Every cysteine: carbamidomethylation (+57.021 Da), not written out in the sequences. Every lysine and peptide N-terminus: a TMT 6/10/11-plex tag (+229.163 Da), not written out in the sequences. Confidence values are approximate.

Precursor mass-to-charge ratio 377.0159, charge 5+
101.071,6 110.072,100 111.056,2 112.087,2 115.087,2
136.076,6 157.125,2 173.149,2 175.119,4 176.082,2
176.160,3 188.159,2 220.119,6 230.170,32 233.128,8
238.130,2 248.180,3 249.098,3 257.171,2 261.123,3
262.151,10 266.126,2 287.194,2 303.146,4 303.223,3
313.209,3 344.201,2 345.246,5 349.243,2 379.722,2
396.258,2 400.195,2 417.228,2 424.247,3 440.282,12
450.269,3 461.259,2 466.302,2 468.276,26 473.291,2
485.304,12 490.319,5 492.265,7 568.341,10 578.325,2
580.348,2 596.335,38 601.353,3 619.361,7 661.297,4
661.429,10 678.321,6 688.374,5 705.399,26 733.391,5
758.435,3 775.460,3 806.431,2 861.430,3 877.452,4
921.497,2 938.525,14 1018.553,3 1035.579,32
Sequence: THQHIPYRENK
Reliability: 99%
Mods: only the fixed ones
Chemical formula: C78[13C]8H135N23[15N]2O22
Error: +0.5 ppm
Backbone bonds with an ion: 8 of 10
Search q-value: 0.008
Measured neutral mass: 1880.043 Da
Residues the ladder does not order: T1-H2, N10-K11
Fragment ions: immonium H = 110.072 | b3 = 596.335 | y6 = 1035.579 | tag ion = 230.170 | a4 = 705.399 | b2 = 468.276 | y5 = 938.525 | a2 = 440.282 | a3 = 568.341 | int PY-CO = 233.128 | y3 = 619.361 | immonium Q = 101.071 | immonium Y = 136.076 | y2 = 490.319 | b4 = 733.391 | b2-H2O = 450.269 | y6-NH3 = 1018.553 | y4-NH3 = 758.435 | a1 = 303.223 | int PY = 261.123 | y3-H2O = 601.353 | y4 = 775.460 | y5-NH3 = 921.497 | immonium R-NH3 = 112.087 | int REN = 400.195 | y2-NH3 = 473.291 | b3-H2O = 578.325 | int HQ-CO = 238.130 | y4-NH3(2+) = 379.722 | int HQ = 266.126

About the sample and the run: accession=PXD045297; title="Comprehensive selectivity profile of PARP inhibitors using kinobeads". The sample derives from Homo sapiens. The sample: material: lysate mix of HEK293, K-562, HepG2 cells and placenta; method: kinobeads pull-down, TMT labelled. Cleavage enzyme: trypsin.